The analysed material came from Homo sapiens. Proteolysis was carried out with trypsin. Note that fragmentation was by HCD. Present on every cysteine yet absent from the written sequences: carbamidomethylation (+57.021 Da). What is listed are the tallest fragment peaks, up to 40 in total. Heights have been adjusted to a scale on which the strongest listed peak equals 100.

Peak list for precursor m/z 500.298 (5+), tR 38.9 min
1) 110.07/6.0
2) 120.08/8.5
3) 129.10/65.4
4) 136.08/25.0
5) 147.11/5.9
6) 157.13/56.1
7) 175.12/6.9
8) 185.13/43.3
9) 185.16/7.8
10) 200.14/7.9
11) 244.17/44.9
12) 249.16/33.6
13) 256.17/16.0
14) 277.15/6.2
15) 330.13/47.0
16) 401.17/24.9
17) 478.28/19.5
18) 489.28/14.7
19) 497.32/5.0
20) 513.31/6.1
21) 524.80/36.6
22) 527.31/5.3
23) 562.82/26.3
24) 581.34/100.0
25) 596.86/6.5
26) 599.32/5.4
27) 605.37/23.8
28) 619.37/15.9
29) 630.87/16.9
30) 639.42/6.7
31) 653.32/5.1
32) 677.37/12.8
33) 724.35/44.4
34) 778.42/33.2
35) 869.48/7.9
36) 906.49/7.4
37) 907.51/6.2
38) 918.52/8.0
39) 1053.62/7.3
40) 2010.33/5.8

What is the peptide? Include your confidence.
AIALKAAKDGANIVIAAKTAQPHPK
Assignment confidence: 0.99
Not ruled out: none

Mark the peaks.
110.07 imm H
129.10 y1-H2O
147.11 y1
157.13 a2
185.13 b2
200.14 internal KA
244.17 y2
256.17 b3
478.28 y4
489.28 y9²⁺
524.80 y10²⁺
562.82 b12²⁺
581.34 y11²⁺
619.37 b13²⁺
630.87 y12²⁺
639.42 b7
677.37 y6
778.42 y7

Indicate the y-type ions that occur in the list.
y1, y2, y4, y6, y7, y9, y10, y11 and y12.

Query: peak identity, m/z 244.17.
The ion y2 accounts for m/z 244.17: the last 2 residues (PK), charge 1+.

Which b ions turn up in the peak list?
b2, b3, b7, b12 and b13.

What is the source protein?
Hydroxysteroid dehydrogenase-like protein 2 (HSDL2, Q6YN16), residues 25 to 49.